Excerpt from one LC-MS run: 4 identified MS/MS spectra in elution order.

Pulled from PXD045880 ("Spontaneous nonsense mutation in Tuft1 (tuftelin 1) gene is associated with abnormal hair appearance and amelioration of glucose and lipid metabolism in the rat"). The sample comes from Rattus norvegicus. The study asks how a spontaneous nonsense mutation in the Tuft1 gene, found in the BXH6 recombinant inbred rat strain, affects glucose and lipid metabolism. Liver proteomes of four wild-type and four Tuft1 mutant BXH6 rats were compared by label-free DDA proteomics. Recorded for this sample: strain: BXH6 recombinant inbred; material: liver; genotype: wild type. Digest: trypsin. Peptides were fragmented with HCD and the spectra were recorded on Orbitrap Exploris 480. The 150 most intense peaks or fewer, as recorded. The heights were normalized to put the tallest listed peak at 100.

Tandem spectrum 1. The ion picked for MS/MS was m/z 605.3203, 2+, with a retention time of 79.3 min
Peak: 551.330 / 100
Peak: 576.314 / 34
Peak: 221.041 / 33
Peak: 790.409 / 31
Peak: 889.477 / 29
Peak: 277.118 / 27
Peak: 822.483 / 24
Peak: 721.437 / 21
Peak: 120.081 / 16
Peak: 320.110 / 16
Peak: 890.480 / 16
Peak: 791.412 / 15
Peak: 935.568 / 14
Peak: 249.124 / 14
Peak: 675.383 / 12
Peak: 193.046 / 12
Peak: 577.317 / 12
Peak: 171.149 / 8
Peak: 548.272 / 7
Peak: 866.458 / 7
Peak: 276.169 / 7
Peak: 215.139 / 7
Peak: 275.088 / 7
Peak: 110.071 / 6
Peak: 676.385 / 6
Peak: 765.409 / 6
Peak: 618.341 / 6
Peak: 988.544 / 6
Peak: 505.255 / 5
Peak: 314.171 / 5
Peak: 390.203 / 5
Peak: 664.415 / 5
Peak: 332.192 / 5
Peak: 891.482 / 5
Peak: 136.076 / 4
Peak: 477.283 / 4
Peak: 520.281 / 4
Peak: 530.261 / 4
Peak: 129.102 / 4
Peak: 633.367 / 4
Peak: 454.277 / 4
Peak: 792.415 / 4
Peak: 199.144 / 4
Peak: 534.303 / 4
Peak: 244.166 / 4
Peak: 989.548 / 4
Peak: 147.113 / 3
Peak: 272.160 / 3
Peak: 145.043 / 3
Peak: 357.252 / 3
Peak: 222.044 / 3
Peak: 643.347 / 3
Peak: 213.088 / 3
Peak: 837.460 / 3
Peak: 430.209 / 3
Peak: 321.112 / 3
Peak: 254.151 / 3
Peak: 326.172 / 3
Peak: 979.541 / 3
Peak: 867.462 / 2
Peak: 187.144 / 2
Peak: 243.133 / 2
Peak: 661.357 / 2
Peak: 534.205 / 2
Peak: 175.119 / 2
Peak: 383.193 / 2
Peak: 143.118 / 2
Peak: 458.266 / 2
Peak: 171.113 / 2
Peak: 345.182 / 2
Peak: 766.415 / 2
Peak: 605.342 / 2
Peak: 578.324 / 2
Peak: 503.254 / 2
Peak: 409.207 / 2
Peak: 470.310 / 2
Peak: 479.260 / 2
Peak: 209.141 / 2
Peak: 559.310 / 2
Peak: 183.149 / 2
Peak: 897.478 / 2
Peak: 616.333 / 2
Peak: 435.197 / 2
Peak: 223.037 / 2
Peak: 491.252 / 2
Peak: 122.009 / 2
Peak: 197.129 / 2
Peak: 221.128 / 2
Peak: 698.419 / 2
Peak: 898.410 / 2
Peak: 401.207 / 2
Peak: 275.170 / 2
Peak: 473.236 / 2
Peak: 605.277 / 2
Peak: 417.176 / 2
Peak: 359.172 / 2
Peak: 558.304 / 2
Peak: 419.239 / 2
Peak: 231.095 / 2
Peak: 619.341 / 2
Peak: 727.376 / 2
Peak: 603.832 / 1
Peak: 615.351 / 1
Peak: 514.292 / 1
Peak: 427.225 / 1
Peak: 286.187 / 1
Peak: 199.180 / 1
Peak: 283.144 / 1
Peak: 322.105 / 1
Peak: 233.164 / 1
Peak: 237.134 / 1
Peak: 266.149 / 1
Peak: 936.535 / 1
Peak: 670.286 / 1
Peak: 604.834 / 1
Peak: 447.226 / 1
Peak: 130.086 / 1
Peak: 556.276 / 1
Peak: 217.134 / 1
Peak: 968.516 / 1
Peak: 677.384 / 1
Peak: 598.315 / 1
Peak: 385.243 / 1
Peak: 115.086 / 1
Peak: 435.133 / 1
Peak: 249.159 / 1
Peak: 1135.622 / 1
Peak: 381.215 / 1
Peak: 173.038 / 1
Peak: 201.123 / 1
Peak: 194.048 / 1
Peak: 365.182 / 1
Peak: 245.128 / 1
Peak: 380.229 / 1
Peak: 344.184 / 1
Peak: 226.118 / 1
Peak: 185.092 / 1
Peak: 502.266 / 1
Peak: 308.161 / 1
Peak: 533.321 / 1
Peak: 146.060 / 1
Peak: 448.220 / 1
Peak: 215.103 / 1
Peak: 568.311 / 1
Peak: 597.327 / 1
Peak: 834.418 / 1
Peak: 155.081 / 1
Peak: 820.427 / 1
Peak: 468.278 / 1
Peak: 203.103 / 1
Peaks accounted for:
175.119	y1
505.255	y4
618.341	y5
765.409	y6
866.458	y7
979.541	y8
344.184	b3
213.088	b2-H2O
326.172	b3-H2O
203.103	a2
120.081	immonium F
619.341	y5 13C
766.415	y6 13C
867.462	y7 13C
Best match: ETLTFIAQMR (90%)

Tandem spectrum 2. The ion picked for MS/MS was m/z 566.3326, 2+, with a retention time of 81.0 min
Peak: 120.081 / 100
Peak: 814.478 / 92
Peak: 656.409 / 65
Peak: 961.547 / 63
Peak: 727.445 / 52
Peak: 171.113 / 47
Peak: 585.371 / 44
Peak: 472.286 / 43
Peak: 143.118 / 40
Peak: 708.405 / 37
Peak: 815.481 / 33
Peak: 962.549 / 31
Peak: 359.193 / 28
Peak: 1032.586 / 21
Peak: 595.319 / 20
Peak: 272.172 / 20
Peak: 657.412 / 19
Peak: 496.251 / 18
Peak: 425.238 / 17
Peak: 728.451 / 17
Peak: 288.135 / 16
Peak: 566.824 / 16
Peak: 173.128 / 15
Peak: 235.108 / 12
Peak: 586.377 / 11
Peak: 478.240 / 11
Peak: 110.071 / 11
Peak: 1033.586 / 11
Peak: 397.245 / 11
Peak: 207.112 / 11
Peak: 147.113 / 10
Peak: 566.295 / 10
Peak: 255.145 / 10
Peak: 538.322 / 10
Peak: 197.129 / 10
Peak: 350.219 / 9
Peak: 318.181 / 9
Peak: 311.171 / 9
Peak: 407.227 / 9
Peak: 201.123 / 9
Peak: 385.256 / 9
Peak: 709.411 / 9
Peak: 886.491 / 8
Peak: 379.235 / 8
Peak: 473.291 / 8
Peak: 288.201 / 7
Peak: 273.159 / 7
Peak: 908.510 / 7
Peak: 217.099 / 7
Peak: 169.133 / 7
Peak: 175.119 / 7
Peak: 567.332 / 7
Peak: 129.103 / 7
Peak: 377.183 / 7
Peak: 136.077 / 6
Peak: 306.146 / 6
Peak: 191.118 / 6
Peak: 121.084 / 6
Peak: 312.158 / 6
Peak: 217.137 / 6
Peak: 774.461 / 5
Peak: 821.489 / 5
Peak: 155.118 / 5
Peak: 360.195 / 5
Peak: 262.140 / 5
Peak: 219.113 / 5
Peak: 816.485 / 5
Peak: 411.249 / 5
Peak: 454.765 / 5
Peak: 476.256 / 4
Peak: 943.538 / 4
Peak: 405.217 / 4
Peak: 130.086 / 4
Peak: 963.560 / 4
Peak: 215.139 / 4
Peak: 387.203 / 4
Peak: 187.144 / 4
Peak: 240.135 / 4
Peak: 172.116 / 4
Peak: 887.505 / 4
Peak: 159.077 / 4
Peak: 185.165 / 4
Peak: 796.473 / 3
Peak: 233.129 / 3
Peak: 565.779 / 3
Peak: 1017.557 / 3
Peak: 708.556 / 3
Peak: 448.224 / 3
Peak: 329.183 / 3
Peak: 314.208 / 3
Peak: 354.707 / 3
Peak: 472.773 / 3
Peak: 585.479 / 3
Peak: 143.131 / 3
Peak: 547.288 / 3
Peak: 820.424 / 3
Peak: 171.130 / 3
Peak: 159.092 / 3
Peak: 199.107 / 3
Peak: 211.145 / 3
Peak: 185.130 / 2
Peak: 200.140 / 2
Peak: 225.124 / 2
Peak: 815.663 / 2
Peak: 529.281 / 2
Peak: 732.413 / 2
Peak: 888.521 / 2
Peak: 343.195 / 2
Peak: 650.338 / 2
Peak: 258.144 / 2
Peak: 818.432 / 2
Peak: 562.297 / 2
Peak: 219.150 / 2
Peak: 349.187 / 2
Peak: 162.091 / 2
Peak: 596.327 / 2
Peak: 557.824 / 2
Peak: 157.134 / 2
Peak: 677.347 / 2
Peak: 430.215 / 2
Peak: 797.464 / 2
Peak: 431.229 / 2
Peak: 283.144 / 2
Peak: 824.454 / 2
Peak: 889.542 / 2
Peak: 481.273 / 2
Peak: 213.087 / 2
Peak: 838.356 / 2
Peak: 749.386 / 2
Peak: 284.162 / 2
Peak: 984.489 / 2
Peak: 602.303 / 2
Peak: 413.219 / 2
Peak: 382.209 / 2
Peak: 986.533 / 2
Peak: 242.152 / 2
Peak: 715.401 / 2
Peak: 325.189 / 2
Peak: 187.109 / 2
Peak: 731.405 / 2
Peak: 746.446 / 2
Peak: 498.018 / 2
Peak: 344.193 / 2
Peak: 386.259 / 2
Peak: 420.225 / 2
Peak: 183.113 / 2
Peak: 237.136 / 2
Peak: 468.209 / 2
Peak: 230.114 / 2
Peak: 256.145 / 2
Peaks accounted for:
175.119	y1
272.172	y2
385.256	y3
472.286	y4
585.371	y5
656.409	y6
727.445	y7
814.478	y8
961.547	y9
481.273	y9^2
1032.586	y10
171.113	b2
318.181	b3
405.217	b4
547.288	b6
255.145	y2-NH3
796.473	y8-H2O
943.538	y9-H2O
387.203	b4-H2O
529.281	b6-H2O
143.118	a2
157.134	int. AL-CO
159.077	int. SA
173.128	int. LS-CO
183.113	int. LS-H2O
185.130	int. AL
191.118	int. AF-CO
201.123	int. LS
207.112	int. FS-CO
211.145	int. LP
217.099	int. FS-H2O
219.113	int. AF
230.114	int. SAA
235.108	int. FS
288.135	int. AFS-H2O
306.146	int. AFS
314.208	int. LSL
343.195	int. SAAL
377.183	int. AFSA
120.081	immonium F
121.084	immonium F 13C
172.116	b2 13C
386.259	y3 13C
473.291	y4 13C
586.377	y5 13C
657.412	y6 13C
728.451	y7 13C
815.481	y8 13C
816.485	y8 13C2
962.549	y9 13C
963.560	y9 13C2
1033.586	y10 13C
Best match: VAFSAALSLPR (99%)

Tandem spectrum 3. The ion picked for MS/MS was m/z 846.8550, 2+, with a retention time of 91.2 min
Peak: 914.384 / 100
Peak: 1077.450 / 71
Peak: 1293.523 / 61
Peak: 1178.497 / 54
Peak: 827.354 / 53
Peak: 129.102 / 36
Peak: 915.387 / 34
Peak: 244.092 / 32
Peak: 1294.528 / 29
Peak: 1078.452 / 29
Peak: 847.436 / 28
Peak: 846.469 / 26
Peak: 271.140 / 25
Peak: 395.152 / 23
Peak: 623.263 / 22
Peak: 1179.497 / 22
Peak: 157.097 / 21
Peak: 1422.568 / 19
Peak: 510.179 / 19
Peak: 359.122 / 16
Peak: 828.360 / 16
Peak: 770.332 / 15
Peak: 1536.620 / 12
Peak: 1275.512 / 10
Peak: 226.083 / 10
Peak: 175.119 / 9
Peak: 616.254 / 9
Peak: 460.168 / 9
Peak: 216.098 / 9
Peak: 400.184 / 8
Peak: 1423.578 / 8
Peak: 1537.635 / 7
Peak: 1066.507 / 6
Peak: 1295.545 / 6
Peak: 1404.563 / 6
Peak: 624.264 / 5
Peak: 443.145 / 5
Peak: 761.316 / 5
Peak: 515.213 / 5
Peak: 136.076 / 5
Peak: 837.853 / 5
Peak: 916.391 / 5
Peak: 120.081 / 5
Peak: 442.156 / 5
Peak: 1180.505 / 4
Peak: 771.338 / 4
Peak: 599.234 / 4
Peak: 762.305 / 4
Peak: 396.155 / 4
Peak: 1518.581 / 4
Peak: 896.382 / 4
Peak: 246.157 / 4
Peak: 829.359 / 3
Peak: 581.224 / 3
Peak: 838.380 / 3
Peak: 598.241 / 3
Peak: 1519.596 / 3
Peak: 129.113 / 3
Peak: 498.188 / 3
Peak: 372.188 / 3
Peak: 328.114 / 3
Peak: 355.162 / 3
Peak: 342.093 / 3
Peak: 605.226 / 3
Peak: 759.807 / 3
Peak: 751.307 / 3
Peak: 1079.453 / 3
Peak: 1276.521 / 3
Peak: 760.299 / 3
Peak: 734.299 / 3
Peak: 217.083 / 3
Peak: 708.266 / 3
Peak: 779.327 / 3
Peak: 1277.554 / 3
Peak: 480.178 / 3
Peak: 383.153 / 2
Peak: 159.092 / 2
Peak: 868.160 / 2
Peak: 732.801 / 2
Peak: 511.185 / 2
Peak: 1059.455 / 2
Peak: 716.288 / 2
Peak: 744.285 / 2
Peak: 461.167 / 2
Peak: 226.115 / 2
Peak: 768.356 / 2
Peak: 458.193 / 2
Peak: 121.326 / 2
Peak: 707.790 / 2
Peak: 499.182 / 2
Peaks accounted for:
175.119	y1
246.157	y2
395.152	y3
510.179	y4
623.263	y5
770.332	y6
827.354	y7
914.384	y8
1077.450	y9
1178.497	y10
1293.523	y11
1422.568	y12
1536.620	y13
157.097	b2
271.140	b3
400.184	b4
515.213	b5
616.254	b6
779.327	b7
1518.581	b14
896.382	y8-H2O
1275.512	y11-H2O
1404.563	y12-H2O
759.807	y13-H2O^2
760.299	y13-NH3^2
383.153	b4-NH3
498.188	b5-NH3
598.241	b6-H2O
599.234	b6-NH3
761.316	b7-H2O
129.102	a2
372.188	a4
837.853	precursor-H2O^2
216.098	int. NE-CO
217.083	int. DT
226.083	int. NE-H2O
244.092	int. NE
359.122	int. NED
460.168	int. NEDT
120.081	immonium F
129.113	immonium R
136.076	immonium Y
396.155	y3 13C
461.167	int. NEDT 13C
511.185	y4 13C
624.264	y5 13C
771.338	y6 13C
828.360	y7 13C
829.359	y7 13C2
915.387	y8 13C
916.391	y8 13C2
1078.452	y9 13C
1079.453	y9 13C2
1179.497	y10 13C
1180.505	y10 13C2
1276.521	y11-H2O 13C
1294.528	y11 13C
1423.578	y12 13C
1519.596	b14 13C
1537.635	y13 13C
Best match: GVNEDTYSGFLDC[+45.9877]AR (99%)

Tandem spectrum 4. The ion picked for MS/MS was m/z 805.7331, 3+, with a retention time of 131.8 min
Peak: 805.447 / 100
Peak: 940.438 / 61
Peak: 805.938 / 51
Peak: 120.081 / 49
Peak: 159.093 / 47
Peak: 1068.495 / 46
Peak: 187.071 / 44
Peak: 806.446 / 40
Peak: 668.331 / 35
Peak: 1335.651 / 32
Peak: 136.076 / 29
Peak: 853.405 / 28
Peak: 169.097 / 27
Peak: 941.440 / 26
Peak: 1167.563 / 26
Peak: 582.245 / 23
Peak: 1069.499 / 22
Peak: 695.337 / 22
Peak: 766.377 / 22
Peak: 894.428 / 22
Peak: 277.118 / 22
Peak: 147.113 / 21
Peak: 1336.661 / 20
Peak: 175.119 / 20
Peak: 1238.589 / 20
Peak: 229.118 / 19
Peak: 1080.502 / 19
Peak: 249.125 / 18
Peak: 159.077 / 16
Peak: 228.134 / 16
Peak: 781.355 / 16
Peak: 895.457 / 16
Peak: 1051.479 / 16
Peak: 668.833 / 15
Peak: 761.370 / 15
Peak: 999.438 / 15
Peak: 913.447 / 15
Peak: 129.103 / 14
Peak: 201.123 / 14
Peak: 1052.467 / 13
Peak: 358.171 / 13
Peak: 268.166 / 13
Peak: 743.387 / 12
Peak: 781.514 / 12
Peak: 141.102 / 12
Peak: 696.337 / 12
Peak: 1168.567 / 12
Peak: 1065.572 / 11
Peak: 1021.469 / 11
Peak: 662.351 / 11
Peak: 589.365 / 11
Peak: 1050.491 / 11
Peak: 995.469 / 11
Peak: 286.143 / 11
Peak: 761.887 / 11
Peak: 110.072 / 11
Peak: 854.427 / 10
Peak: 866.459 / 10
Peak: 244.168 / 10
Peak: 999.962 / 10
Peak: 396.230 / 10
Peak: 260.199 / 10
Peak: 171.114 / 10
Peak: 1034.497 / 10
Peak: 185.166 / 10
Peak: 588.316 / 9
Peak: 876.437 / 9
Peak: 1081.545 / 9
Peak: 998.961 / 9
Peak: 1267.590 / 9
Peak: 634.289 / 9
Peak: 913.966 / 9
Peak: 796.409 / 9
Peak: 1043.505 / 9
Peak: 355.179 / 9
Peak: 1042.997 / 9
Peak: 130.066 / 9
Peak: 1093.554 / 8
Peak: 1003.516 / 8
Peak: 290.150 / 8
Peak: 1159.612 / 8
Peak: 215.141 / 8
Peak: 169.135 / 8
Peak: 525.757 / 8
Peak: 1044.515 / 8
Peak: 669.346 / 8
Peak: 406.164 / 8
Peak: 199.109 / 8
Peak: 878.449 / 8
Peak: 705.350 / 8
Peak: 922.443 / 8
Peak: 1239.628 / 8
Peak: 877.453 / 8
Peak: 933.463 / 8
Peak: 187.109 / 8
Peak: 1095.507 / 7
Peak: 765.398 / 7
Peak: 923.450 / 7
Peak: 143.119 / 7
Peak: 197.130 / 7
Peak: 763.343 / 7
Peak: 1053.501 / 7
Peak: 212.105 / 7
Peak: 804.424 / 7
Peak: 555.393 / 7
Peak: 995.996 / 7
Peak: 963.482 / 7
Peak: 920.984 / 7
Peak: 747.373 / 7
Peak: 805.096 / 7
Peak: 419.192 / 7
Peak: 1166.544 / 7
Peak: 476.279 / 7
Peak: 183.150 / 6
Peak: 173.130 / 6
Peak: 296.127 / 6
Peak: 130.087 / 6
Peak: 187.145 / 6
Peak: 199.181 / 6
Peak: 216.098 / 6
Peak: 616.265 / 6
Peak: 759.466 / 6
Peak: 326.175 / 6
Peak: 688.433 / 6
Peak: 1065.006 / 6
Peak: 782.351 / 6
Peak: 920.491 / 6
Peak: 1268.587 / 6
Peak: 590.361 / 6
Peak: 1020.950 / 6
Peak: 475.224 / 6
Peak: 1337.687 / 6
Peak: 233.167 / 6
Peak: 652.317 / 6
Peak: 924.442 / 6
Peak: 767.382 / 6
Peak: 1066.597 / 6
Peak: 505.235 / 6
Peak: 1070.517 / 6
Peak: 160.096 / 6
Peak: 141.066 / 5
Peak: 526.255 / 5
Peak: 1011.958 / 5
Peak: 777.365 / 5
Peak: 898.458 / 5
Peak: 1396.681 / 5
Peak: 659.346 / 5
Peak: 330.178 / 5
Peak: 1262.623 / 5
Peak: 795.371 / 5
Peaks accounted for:
175.119	y1
419.192	y3
695.337	y5
766.377	y6
853.405	y7
940.438	y8
1068.495	y9
1167.563	y10
1238.589	y11
1335.651	y12
668.331	y12^2
761.370	y13^2
277.118	b2
505.235	b4
894.428	b7
1080.502	b8
1050.491	y9-H2O
1051.479	y9-NH3
616.265	b5-H2O
249.125	a2
141.066	int. SA-H2O
141.102	int. PA-CO
143.119	int. AV-CO
159.077	int. SA
169.097	int. PA
171.114	int. AV
201.123	int. VE-CO
216.098	int. QS
228.134	int. VQ
229.118	int. VE
268.166	int. PAV
355.179	int. WPA
406.164	int. EEF
120.081	immonium F
136.076	immonium Y
159.093	immonium W
160.096	immonium W 13C
668.833	y12^2 13C
696.337	y5 13C
767.382	y6 13C
941.440	y8 13C
1069.499	y9 13C
1168.567	y10 13C
1336.661	y12 13C
Best match: EFVEEFIWPAVQSSALYEDR (90%)